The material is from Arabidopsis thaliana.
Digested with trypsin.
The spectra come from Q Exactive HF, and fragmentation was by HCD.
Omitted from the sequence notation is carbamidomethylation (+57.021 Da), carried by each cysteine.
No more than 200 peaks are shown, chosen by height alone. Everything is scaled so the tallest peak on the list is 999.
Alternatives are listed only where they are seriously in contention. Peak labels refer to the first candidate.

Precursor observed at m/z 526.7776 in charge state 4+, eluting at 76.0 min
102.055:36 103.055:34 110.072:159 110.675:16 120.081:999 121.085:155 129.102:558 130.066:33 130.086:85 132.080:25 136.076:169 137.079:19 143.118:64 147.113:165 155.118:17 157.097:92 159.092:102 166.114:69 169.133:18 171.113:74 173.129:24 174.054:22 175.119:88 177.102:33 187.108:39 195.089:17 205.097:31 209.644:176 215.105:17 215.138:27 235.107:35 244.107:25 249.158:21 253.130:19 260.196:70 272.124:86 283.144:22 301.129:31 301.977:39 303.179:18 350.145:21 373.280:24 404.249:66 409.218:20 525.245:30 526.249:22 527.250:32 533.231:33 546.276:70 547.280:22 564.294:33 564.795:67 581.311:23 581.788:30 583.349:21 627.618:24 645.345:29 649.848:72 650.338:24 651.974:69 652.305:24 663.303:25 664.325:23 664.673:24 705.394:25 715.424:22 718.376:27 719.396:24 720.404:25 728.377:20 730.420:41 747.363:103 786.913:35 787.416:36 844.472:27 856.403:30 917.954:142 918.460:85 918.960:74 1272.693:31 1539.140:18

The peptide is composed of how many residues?
17 amino acid residues.

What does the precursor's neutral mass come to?
2103.081 Da; that is (m/z − 1.00728) times 4.

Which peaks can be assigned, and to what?
102.06 [imm. E] | 110.07 [imm. H] | 120.08 [imm. F] | 121.09 [imm. F iso1] | 129.10 [y1-H2O] | 130.09 [y1-NH3] | 136.08 [imm. Y] | 137.08 [imm. Y iso1] | 143.12 [a2] | 147.11 [y1] | 157.10 [internal GV] | 171.11 [b2] | 187.11 [internal VD-CO] | 215.11 [internal VD] | 260.20 [y2] | 272.12 [internal GVD] | 301.13 [internal YH] | 373.28 [y3] | 715.42 [y6] | 786.91 [y12 2+] | 787.42 [y12 2+ iso1] | 844.47 [y7] | 917.95 [y14 2+] | 918.46 [y14 2+ iso1] | 918.96 [y14 2+ iso2] | 1272.69 [y10]

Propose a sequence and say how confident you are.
{"LGVDFYHHYKEDVQLLK": "very strong, 99%"}

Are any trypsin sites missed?
The sequence shows 1: after K10.

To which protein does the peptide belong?
Probable inactive beta-glucosidase 25 (BGLU25, O82772), residues 87 to 103.

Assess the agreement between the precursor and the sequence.
Calc. m/z 526.7770, error +1.1 ppm.

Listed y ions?
y1, y2, y3, y6, y7, y10, y12 and y14.